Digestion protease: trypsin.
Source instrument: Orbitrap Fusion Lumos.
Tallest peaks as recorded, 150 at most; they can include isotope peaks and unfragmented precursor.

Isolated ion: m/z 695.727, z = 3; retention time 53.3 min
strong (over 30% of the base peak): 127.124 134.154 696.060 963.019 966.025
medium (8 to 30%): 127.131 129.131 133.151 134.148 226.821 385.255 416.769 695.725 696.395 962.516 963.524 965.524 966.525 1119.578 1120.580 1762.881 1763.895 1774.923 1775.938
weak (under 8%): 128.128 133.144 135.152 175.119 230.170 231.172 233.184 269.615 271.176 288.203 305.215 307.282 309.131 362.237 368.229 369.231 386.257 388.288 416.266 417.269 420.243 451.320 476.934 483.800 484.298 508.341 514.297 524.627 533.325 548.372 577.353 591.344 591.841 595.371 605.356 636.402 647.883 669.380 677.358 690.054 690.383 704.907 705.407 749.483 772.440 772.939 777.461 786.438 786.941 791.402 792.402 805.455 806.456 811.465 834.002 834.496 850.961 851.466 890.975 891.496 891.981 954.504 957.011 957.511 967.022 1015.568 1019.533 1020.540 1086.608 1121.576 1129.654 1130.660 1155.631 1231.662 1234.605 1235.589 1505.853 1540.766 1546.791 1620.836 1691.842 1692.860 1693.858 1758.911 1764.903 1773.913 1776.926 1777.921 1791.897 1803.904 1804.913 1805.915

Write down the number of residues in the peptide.
The peptide has 13 residues.

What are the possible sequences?
(tmtpro)-GGK(tmtpro)DTNLNYEPLR (prob. 99%)

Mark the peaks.
| m/z | ion |
|---|---|
| 175.119 | y1 |
| 288.203 | y2 |
| 385.255 | y3 |
| 514.297 | y4 |
| 677.358 | y5 |
| 791.402 | y6 |
| 1119.578 | y9 |
| 1234.605 | y10 |
| 362.237 | b1 |
| 483.800 | b4++ |
| 591.344 | b6++ |
| 647.883 | b7++ |
| 704.907 | b8++ |
| 786.438 | b9++ |
| 850.961 | b10++ |
| 271.176 | y2-NH3 |
| 368.229 | y3-NH3 |
| 890.975 | b11-NH3++ |
| 690.054 | prec-NH3+++ |
| 695.725 | prec+++ |
| 305.215 | tag ion |
| 127.124 | reporter |
| 127.131 | reporter |
| 128.128 | reporter |
| 129.131 | reporter |
| 133.144 | reporter |
| 133.151 | reporter |
| 134.148 | reporter |
| 134.154 | reporter |
| 135.152 | reporter |
| 369.231 | y3-NH3 M+1 |
| 386.257 | y3 M+1 |
| 484.298 | b4++ M+1 |
| 591.841 | b6++ M+1 |
| 690.383 | prec-NH3+++ M+1 |
| 705.407 | b8++ M+1 |
| 792.402 | y6 M+1 |
| 851.466 | b10++ M+1 |
| 1120.580 | y9 M+1 |
| 1121.576 | y9 M+2 |

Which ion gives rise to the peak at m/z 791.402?
m/z 791.402 is y6: the last 6 residues (NYEPLR), charge 1+.

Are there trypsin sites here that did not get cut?
1, on the C-terminal side of K3.

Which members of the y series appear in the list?
y1, y2, y3, y4, y5, y6, y9 and y10.